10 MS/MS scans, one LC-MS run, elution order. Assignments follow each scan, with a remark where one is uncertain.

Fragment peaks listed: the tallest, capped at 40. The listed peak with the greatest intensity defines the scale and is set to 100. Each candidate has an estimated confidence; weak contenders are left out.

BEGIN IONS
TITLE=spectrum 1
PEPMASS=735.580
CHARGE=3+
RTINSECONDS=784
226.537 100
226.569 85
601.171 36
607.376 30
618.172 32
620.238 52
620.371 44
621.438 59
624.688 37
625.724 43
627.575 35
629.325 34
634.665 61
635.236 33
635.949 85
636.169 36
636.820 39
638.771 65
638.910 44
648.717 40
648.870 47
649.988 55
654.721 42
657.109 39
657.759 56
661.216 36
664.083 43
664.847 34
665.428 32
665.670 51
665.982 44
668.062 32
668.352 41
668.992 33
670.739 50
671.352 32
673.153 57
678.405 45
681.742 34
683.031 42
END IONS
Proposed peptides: no peptide assigned

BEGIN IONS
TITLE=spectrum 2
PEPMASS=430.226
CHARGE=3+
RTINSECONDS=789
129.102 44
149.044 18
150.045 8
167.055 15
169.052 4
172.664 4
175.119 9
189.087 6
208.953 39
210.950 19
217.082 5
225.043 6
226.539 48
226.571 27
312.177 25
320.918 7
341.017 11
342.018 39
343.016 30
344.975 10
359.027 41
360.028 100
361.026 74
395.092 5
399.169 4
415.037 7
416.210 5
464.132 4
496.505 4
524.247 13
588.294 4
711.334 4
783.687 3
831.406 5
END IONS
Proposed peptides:
#1 LKSEFEKDHR - fairly confident
Formula: C56H89N17O18
Bond coverage: 5 of 9
Order taken from the database: S3-E4, F5-D8
Labelled peaks: 175.119 is y1, 312.177 is y2, 831.406 is y6, 416.210 is y6(2+), 524.247 is y8(2+), 588.294 is y9(2+)

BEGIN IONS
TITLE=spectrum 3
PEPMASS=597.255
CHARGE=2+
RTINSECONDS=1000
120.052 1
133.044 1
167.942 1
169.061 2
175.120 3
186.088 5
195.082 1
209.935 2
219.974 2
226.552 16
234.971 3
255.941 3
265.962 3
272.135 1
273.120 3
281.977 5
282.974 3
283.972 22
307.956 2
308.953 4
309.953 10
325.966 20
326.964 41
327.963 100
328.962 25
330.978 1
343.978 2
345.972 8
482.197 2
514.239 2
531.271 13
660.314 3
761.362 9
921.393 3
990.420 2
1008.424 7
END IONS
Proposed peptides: not identified

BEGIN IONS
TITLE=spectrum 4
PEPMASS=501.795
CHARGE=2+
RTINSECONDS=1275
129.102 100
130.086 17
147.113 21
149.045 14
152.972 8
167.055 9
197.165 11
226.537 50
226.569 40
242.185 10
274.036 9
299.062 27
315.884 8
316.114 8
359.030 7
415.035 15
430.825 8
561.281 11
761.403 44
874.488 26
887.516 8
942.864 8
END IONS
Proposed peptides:
#1 KLTVDEAVK - fairly confident
Formula: C44H79N11O15
Bond coverage: 4 of 8
Taxon: Fervidobacterium changbaicum
Order taken from the database: T3-V4, D5-V8
Labelled peaks: 147.113 is y1, 561.281 is y5, 761.403 is y7, 874.488 is y8, 242.185 is b2, 129.102 is y1-H2O, 130.086 is y1-NH3, 316.114 is int DEA

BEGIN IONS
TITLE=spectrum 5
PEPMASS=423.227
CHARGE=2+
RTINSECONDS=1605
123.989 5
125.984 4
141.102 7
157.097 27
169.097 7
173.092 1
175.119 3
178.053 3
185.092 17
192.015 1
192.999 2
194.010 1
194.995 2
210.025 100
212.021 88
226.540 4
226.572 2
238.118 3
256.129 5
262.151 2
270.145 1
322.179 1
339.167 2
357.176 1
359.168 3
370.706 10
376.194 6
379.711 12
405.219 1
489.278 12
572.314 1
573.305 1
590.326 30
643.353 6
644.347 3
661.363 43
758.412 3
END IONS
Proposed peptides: no peptide assigned

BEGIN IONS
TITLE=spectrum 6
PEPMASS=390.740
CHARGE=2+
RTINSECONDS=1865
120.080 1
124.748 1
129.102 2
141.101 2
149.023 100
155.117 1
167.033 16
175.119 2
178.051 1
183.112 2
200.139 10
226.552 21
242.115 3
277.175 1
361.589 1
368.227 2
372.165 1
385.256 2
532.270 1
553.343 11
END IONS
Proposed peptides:
#1 NIPAPIR - doubtful
#2 NIPAPLR - doubtful
Labelled peaks, assuming the first: 175.119 is y1, 385.256 is y3, 553.343 is y5, 277.175 is y5(2+), 368.227 is y3-NH3, 200.139 is a2

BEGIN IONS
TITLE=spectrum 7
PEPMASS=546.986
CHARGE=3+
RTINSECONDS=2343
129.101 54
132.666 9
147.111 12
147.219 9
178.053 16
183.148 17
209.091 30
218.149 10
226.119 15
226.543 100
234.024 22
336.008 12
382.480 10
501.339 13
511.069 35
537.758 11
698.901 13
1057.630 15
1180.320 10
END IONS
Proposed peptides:
#1 NKPIEKDVDVGILAK - fairly confident
Formula: C73H127N19O23
Bond coverage: 5 of 14
Order taken from the database: N1-K2, P3-E5, K6-V10, G11-L13
Labelled peaks: 147.111 is y1, 218.149 is y2, 501.339 is y5, 1057.630 is y10, 698.901 is y13(2+), 129.101 is y1-H2O, 226.119 is b2-NH3

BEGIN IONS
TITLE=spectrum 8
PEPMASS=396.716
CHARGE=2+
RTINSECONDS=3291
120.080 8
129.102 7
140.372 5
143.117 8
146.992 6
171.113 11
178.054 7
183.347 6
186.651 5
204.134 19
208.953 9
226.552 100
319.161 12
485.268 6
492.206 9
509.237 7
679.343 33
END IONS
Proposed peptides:
#1 LVFNDGK - leaning
Labelled peaks: 204.134 is y2, 319.161 is y3, 679.343 is y6, 129.102 is y1-H2O, 120.080 is immonium F

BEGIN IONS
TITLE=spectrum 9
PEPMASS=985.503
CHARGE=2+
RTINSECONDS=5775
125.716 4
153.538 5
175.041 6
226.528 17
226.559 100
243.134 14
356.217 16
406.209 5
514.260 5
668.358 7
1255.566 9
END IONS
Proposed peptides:
#1 LELVFLTGDQADYVGMAK - tentative
Labelled peaks: 406.209 is y4, 1255.566 is y12, 243.134 is b2, 356.217 is b3

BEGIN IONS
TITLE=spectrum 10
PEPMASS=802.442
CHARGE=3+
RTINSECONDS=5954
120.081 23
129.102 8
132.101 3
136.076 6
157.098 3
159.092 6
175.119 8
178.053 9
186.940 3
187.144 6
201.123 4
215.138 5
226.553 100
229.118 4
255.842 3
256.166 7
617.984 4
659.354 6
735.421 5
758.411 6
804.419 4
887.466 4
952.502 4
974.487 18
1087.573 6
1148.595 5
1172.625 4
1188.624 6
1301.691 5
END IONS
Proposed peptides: not identified
Some peaks fit a peptide that may have been co-isolated: VGVLISSGMGGFLTLSEQNEVLR [z=3] - 157.098 is b2, 175.119 is y1, 256.166 is b3, 758.411 is y6, 974.487 is y8, 1087.573 is y9, 1188.624 is y10

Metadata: The sample originates from Fervidobacterium changbaicum. The sample: strain: CBS-1; genome: CP026721. The peptides come from proteins digested with trypsin. Mass spectrometer: Orbitrap Exploris 480.